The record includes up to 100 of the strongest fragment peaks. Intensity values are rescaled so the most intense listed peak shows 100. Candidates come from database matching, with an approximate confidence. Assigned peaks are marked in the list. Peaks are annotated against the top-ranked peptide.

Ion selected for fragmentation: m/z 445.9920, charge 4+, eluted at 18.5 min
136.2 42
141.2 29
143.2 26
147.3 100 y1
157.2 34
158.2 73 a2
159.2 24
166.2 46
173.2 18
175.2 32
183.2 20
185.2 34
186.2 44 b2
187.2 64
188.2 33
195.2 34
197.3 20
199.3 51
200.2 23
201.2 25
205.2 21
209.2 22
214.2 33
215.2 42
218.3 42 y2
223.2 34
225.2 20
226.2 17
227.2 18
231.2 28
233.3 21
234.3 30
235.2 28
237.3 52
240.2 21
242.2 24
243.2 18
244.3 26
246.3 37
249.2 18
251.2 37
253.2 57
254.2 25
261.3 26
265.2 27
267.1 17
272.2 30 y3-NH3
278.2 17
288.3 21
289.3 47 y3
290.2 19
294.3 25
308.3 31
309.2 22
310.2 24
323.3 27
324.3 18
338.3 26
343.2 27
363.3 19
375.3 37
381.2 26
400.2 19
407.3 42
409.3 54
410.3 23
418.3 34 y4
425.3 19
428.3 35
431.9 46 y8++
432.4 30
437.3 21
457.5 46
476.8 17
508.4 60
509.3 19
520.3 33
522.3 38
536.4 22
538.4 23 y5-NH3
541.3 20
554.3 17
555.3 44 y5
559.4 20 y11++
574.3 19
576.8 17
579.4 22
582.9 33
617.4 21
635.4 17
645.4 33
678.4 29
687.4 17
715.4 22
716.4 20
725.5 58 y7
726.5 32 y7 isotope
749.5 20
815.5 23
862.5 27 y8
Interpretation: NALIHDGVVHGLHEAAK
Assignment confidence: firm, 99%
Also possible: none in contention
Error: +0.5 ppm
Share of listed intensity explained: 21%
Protein match: 40S ribosomal protein S12 (LOC552266, A0A7M7GNL4)
Measured neutral mass: 1779.939 Da
Order taken from the database: N1-A2, L3-D6, G7-V9, G11-L12

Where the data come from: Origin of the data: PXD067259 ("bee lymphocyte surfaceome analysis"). The sample was prepared from Apis mellifera. The sample: material: hemocytes; extract: cell-surface tryptic shaving peptides. Peptides were produced with trypsin as the protease. Fragmentation was carried out by HCD, with Orbitrap Exploris 240 as the instrument. Fragment m/z values are accurate only to about 0.5.